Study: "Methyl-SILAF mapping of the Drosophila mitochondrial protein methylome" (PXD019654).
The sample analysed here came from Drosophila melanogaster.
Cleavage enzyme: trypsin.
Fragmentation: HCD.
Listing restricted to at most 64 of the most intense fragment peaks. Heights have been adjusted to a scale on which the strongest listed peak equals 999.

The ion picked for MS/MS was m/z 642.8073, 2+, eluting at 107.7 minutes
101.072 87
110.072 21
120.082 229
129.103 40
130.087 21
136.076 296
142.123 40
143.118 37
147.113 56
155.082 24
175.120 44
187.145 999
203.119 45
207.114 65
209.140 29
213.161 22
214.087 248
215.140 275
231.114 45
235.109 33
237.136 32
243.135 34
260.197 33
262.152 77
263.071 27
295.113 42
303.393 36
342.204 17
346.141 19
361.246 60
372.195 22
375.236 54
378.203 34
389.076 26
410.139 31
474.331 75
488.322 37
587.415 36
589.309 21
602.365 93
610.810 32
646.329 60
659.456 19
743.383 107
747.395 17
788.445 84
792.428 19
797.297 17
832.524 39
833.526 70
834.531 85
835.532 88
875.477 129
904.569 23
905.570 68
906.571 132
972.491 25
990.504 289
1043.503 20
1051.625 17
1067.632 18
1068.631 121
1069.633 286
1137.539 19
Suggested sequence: FM[Oxidation]DSWNLISR - 0.99
Chemical formula: C57H85N15O17S | Error: +2.5 ppm | Intensity explained: 24% | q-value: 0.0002 | Protein match: Mitochondrial import inner membrane translocase subunit (Dmel\CG34132, Q0E8V7) | Protein positions: 62-71 | Observed mass: 1283.600 Da
Fragment matches: {"175.12": "y(1)", "262.15": "y(2)", "375.24": "y(3)", "488.32": "y(4)", "602.37": "y(5)", "788.45": "y(6)", "875.48": "y(7)", "990.50": "y(8)", "1137.54": "y(9)", "295.11": "b(2)", "410.14": "b(3)", "797.30": "b(6)", "972.49": "y(8)-H2O", "231.11": "b(2)-CH4SO", "346.14": "b(3)-CH4SO", "610.81": "p-CH4SO(2+)", "120.08": "imm F"}